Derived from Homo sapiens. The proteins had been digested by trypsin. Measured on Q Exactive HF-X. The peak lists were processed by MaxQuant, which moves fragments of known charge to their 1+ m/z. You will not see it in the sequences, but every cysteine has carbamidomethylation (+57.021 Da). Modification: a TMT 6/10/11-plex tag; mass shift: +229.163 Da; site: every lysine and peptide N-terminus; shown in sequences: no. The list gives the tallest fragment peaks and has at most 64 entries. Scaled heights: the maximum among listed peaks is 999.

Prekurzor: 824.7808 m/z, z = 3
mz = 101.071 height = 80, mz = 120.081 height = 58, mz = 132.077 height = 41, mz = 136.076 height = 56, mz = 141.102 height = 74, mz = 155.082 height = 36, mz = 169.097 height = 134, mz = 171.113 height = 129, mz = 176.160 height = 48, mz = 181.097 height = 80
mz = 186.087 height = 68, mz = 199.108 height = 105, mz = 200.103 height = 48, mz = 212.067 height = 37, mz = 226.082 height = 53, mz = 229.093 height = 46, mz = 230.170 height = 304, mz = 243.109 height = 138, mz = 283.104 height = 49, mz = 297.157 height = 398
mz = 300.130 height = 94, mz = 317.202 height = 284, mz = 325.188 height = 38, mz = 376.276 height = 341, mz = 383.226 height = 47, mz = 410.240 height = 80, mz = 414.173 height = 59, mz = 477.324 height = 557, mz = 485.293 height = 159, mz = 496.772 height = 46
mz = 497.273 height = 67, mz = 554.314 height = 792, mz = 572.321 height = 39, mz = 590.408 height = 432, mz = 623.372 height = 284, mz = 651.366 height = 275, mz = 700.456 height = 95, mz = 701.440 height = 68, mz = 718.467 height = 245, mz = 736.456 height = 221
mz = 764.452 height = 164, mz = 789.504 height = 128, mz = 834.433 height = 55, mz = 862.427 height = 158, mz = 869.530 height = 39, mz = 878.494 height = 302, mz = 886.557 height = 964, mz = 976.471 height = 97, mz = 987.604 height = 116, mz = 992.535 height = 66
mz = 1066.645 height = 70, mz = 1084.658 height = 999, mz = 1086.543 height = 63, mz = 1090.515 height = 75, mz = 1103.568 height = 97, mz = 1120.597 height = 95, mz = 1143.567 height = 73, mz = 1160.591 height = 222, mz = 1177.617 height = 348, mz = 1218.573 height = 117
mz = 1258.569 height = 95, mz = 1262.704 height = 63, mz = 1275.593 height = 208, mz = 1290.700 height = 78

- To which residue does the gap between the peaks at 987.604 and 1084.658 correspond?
  Taking the difference yields 97.054, in agreement with proline (P), residue mass 97.053.

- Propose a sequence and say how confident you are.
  {"SPAS(ph)PLNNQGIPTPAQLTK": "99%"}

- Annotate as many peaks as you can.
  1084.66 (y8), 886.56 (y6), 554.31 (b4-H3PO4), 477.32 (y2), 590.41 (y3), 297.16 (internal-PAQ), 1177.62 (b10-H3PO4), 376.28 (y1), 230.17 (intact tag), 878.49 (b7-H3PO4), 317.20 (b1), 651.37 (b5-H3PO4), 718.47 (y4), 1275.59 (b10), 764.45 (b6-H3PO4), 485.29 (b3), 862.43 (b6), 243.11 (internal-NQ), 169.10 (internal-PA), 171.11 (internal-GI), 789.50 (y5), 1218.57 (b9), 987.60 (y7), 199.11 (internal-PT), 976.47 (b7), 1258.57 (b10-NH3), 700.46 (y4-H2O), 1120.60 (b9-H3PO4), 300.13 (internal-NQG), 101.07 (immonium Q), 410.24 (internal-PAQL), 181.10 (internal-PT-H2O), 1290.70 (b11-H3PO4), 1090.52 (b8), 141.10 (internal-PA-CO), 1066.65 (y8-H2O), 186.09 (internal-QG), 701.44 (y4-NH3), 992.54 (b8-H3PO4), 414.17 (internal-NNQG), 834.43 (a6), 200.10 (internal-AQ), 229.09 (internal-NN), 869.53 (y6-NH3), 325.19 (internal-PLN)

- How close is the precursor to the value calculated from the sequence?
  A theoretical m/z of 824.7803 puts the error at +0.6 ppm.

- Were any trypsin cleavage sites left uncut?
  No site was missed.

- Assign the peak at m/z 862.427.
  That's b6 at m/z 862.427, in other words the first 6 residues (SPASPL), charge 1+.

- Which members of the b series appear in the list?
  b1, b3, b6, b7, b8, b9 and b10.